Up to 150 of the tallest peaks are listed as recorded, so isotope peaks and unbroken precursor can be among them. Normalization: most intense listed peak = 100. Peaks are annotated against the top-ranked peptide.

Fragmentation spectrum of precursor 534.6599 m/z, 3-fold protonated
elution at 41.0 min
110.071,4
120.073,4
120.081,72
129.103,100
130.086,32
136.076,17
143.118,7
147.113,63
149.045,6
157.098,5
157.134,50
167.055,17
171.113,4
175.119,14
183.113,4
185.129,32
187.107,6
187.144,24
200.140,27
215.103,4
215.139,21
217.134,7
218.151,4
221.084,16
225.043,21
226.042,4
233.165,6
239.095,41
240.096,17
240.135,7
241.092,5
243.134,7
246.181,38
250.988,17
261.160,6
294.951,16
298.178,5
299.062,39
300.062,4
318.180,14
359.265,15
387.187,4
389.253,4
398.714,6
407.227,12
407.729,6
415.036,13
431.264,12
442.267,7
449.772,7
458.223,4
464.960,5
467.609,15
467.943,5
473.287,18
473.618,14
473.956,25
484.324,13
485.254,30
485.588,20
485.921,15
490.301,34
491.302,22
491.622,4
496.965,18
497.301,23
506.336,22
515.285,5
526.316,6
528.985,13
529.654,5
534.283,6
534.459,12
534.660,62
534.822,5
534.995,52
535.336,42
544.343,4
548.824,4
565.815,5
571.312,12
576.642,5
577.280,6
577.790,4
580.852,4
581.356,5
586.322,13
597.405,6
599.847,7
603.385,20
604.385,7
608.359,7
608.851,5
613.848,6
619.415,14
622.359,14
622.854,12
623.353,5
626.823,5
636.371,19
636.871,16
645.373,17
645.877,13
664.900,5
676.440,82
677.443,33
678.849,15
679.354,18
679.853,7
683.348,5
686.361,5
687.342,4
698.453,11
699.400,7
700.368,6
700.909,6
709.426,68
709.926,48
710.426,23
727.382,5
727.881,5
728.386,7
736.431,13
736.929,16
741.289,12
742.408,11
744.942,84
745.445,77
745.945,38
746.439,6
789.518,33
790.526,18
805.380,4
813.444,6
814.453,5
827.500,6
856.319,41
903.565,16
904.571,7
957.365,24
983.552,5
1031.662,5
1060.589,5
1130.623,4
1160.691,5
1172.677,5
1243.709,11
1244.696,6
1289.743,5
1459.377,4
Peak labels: 120.08: imm. F, 129.10: y1-H2O, 130.09: y1-NH3, 143.12: int LG-CO, 147.11: y1, 157.13: a2, 171.11: int LG, 185.13: b2, 200.14: int AK, 233.17: int LF-CO, 246.18: y2, 261.16: int LF, 318.18: int GLF, 359.27: y3, 387.19: int KEE, 398.71: b7-NH3^2+, 407.23: b7^2+, 407.73: b7^2+ iso1, 431.26: int LGLF, 442.27: b4, 458.22: int AKEE, 473.29: y12^3+, 473.62: y12^3+ iso1, 496.97: y13^3+, 497.30: y13^3+ iso1, 506.34: y4, 515.29: int KEEK, 528.99: p-NH3^3+, 534.66: p^3+, 535.00: p^3+ iso1, 548.82: b10^2+, 571.31: b5, 580.85: y10^2+, 581.36: y10^2+ iso1, 613.85: b11-NH3^2+, 619.42: y5, 622.36: b11^2+, 636.37: y11-H2O^2+, 636.87: y11-H2O^2+ iso1, 645.37: y11^2+, 645.88: y11^2+ iso1, 676.44: y6, 677.44: y6 iso1, 699.40: b6, 700.91: y12-NH3^2+, 709.43: y12^2+, 709.93: y12^2+ iso1, 710.43: y12^2+ iso2, 736.43: y13-NH3^2+, 736.93: y13-NH3^2+ iso1, 744.94: y13^2+, 745.45: y13^2+ iso1, 745.95: y13^2+ iso2, 789.52: y7, 790.53: y7 iso1, 813.44: b7, 814.45: b7 iso1, 903.57: y8, 904.57: y8 iso1, 983.55: b9, 1031.66: y9, 1160.69: y10, 1243.71: b11, 1289.74: y11
Best hit: IAKEEKNLGLFIVK [99%]
Molecular formula: C75H128N18O20 | Calculated monoisotopic mass: 1600.9552 Da | Share of listed intensity explained: 61% | Cleavages seen: 13 of 13 | From protein: CCA tRNA nucleotidyltransferase 1, mitochondrial (TRNT1, Q96Q11) | Protein positions: 315-328 | Observed mass: 1600.958 Da | Order not shown by the fragments: none

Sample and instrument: Sample origin: Homo sapiens. Digestion was done with trypsin. Fragmented using HCD.